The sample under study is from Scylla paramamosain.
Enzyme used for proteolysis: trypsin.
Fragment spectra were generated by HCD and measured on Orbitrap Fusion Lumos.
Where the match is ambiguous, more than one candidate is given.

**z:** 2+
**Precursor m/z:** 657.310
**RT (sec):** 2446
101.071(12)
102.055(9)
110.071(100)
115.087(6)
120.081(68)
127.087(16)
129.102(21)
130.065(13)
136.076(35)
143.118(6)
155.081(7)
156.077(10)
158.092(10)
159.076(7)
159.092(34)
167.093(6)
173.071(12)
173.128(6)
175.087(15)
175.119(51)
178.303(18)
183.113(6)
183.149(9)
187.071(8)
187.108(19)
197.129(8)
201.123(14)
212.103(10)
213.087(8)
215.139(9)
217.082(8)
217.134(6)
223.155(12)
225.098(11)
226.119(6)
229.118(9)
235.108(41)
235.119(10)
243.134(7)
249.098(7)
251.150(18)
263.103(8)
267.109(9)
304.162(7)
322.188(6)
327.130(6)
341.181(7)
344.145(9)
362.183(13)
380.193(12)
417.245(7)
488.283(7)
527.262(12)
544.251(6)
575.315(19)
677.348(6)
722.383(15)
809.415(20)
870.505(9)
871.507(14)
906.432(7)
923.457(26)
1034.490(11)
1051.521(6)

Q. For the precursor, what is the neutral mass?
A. Multiplying (m/z − 1.00728) by 2 gives a neutral mass of 1312.605 Da.

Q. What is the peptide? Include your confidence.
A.
1. DFQNSFSALER (99%)

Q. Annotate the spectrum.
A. 175.119 is y1, 304.162 is y2, 417.245 is y3, 488.283 is y4, 575.315 is y5, 722.383 is y6, 809.415 is y7, 923.457 is y8, 1051.521 is y9, 263.103 is b2, 158.092 is y1-NH3, 906.432 is y8-NH3, 1034.490 is y9-NH3, 235.108 is a2, 101.071 is imm Q, 102.055 is imm E, 120.081 is imm F